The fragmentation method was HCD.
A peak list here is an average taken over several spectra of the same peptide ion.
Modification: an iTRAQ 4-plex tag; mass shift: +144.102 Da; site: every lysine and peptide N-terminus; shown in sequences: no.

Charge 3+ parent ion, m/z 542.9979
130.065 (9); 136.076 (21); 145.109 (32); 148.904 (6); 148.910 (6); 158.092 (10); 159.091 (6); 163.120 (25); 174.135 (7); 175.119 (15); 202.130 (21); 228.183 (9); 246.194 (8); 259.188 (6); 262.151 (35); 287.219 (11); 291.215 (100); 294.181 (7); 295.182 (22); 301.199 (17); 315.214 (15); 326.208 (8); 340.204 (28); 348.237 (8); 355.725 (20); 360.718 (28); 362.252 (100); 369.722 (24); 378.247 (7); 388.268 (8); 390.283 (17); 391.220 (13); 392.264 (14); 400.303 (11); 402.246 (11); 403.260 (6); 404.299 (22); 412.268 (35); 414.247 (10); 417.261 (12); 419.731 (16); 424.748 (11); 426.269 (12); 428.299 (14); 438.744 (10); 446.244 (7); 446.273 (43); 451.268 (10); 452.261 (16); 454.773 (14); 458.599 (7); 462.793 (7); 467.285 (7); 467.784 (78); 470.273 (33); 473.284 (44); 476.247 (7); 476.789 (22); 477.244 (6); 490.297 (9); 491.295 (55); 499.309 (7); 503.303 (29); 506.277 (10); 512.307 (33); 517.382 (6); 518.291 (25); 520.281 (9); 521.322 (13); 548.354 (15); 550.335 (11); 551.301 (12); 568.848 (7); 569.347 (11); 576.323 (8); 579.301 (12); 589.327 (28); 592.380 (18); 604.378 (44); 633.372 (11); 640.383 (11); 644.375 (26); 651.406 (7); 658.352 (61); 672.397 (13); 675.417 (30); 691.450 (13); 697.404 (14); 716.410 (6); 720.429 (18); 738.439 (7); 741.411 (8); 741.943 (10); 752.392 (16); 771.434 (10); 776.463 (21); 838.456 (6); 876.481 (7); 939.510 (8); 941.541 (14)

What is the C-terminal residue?
Lysine [K].

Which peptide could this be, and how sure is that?
YKASITALEAK
Confidence: 99%
Other candidates: n/a

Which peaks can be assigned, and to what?
291.215 y1+
362.252 y2+
467.784 b6-H2O++
491.295 y3+
604.378 y4+
473.284 y3-H2O+
512.307 b7++
145.109 cleaved tag
675.417 y5+
503.303 b7-H2O++
360.718 b4-H2O++
369.722 b4++
476.789 b6++
136.076 imm Y
776.463 y6+
720.429 b4-H2O+
426.269 b5++
417.261 b5-H2O++
633.372 b9++
326.208 b3++
738.439 b4+
651.406 b3+
568.848 b8++
294.181 y4-NH3++